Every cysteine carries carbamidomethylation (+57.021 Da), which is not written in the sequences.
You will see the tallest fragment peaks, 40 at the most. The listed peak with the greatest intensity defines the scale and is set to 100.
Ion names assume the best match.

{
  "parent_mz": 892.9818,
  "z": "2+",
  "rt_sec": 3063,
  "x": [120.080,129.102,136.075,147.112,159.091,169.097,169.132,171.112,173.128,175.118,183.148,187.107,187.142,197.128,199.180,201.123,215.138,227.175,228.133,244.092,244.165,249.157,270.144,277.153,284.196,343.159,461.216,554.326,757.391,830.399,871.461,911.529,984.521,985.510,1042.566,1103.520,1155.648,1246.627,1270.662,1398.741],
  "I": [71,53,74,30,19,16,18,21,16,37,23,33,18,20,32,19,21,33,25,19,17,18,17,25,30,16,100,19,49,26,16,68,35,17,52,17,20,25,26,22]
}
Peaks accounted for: 147.112 -> y1 +K, 461.216 -> y4 +PCG, 1103.520 -> y11, 227.175 -> b2 +IL, 284.196 -> b3 +G, 129.102 -> y1-H2O, 187.107 -> y2-NH3, 199.180 -> a2, 228.133 -> int GLG, 343.159 -> int GLGD
ID: ILGLGDLGINGMGIPCGK, very likely
Modifications: only the fixed ones; Formula: C77H133N21O23S2; Mass error: +9.3 ppm; Share of listed intensity explained: 30%; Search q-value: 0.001; Precursor neutral mass: 1783.949 Da; Order not fixed by the main ion series: L4-L7, G8-I14, P15-G17

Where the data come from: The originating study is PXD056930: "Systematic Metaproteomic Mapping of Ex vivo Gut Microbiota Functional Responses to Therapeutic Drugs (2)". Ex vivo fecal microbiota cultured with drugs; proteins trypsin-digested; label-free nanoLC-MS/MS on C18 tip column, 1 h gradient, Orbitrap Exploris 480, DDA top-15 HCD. The sample: organism: human gut metagenome; material: feces (ex vivo cultured gut microbiota). Proteolytic enzyme: trypsin. Run on Orbitrap Exploris 480, fragmented with HCD.